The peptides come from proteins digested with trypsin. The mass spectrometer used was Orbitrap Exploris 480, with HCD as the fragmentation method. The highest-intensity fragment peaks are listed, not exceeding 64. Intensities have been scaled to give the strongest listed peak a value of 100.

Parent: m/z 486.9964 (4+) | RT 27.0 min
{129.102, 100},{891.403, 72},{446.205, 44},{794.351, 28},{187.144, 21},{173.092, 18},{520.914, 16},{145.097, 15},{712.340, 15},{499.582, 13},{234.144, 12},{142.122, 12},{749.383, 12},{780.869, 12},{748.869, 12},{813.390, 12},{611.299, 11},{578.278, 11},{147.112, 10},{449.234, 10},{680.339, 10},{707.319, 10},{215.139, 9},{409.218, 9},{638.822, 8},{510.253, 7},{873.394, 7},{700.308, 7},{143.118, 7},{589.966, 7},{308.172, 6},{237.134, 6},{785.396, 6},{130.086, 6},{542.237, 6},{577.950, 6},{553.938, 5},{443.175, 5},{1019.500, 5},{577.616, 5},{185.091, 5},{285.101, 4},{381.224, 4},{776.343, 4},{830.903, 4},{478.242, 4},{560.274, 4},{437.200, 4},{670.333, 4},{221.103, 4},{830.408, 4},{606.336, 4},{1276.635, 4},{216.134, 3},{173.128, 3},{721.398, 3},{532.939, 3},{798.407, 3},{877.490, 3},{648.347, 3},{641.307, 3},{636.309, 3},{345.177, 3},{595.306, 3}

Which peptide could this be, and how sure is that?
ITAVHM[+15.9949]SGLKPSEESQSK (0.99)

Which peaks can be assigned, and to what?
129.10 y1-H2O
891.40 y8
446.21 y8++
794.35 y7
187.14 a2
173.09 y3-NH3++
520.91 y14+++
712.34 y13++
499.58 b14+++
234.14 y2
780.87 y14++
748.87 b14++
813.39 b8
611.30 y17+++
578.28 y5
147.11 y1
449.23 y4
680.34 y13-CH4SO++
707.32 y6
215.14 b2
409.22 internal TAVH
638.82 y12++
510.25 y9++
873.39 y8-H2O
308.17 internal AVH
237.13 internal VH
785.40 a8
130.09 y1-NH3
577.95 y16+++ 13C
553.94 y15+++
443.18 internal PSEE
1019.50 y9
577.62 y16+++
185.09 internal PS
285.10 internal HM[+15.9949]
776.34 y7-H2O
830.90 y15++ 13C
437.20 y8-H2O++
830.41 y15++
1276.64 y12
216.13 y2-H2O
798.41 y15-CH4SO++
345.18 y3-NH3
595.31 y11++

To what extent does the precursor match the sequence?
From the calculated m/z, 486.9978, an error of -3.0 ppm follows.

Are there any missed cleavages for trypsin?
Count: 0.